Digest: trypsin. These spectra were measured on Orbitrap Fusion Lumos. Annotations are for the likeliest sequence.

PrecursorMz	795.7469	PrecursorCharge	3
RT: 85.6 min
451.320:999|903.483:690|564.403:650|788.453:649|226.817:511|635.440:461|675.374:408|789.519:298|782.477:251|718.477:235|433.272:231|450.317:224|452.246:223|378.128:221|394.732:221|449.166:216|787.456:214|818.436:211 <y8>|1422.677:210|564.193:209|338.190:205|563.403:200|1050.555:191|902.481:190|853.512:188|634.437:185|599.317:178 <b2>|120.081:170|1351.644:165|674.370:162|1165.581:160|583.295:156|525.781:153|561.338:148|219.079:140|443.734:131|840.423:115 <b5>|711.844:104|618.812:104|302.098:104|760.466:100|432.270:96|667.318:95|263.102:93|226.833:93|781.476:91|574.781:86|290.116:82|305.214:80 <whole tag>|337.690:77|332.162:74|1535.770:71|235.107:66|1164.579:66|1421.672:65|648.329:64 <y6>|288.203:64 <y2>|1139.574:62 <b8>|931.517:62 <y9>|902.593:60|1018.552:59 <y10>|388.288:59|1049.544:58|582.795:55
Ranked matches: {"[+304.2071]-YMPGSLGELDSLGLSGSEIR": 0.90}
Modifications: a TMTpro tag on the N-terminus
Calculated mass: 2384.2218 Da
Bonds covered: 8 of 19